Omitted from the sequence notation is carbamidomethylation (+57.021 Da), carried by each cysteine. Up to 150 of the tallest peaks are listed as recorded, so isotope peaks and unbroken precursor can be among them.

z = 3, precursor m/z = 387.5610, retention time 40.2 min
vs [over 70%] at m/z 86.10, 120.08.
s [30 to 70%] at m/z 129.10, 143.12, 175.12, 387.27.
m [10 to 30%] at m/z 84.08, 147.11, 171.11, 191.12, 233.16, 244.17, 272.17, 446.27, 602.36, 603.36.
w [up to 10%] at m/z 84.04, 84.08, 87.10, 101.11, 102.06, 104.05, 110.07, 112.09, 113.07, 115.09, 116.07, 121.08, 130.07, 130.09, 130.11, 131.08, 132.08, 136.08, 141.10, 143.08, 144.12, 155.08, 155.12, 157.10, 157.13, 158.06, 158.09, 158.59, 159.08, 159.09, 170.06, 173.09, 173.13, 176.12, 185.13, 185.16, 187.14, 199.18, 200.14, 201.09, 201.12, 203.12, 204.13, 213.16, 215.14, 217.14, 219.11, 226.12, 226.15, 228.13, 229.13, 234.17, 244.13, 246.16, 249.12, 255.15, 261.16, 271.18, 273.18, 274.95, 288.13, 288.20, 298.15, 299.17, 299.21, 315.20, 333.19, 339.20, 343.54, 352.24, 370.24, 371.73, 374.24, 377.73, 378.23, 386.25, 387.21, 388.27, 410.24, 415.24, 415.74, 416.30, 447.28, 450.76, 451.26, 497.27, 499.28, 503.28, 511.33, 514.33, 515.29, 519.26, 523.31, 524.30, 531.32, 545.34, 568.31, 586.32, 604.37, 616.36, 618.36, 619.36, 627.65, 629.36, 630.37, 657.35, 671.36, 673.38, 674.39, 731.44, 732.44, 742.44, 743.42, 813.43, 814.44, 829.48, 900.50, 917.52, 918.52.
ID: LFASLDKAAPK
ID confidence: 0.99
Modified residues: none | Elemental formula: C54H89N13O15 | Calculated mass: 1159.6601 Da | Precursor error: +0.9 ppm | Intensity explained: 44% | Backbone bonds with an ion: 9 of 10 | Observed mass: 1159.661 Da | Residues the ladder does not order: K7-A8
What each peak is: {"84.08": "imm K-NH3", "86.10": "imm L/I", "87.10": "imm L/I+i", "101.11": "imm K", "120.08": "imm F", "121.08": "imm F+i", "129.10": "y1-H2O", "130.09": "y1-NH3", "130.11": "y1-H2O+i", "147.11": "y1", "226.15": "y2-H2O", "233.16": "a2", "234.17": "a2+i", "244.17": "y2", "261.16": "b2", "271.18": "internal-KAA", "315.20": "y3", "371.73": "y7²⁺", "415.24": "y8²⁺", "415.74": "y8²⁺+i", "450.76": "y9²⁺", "451.26": "y9²⁺+i", "514.33": "y5", "515.29": "y10-H2O²⁺", "524.30": "y10²⁺", "629.36": "y6", "630.37": "y6+i", "742.44": "y7", "829.48": "y8", "900.50": "y9", "917.52": "b9", "918.52": "b9+i"}
Probably co-isolated: GLGVSIAR (2+, m/z 386.74): b2 171.11, y1 175.12, b3 228.13, y2 246.16, y4 446.27, y5 545.34, y6 602.36

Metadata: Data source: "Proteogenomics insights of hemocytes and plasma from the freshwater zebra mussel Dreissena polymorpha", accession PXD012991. The sample was taken from Dreissena polymorpha. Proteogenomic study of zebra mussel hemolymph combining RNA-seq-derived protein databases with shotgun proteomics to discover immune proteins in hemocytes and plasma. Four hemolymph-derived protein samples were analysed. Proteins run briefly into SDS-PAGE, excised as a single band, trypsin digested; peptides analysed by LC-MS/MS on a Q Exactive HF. The protease here was trypsin.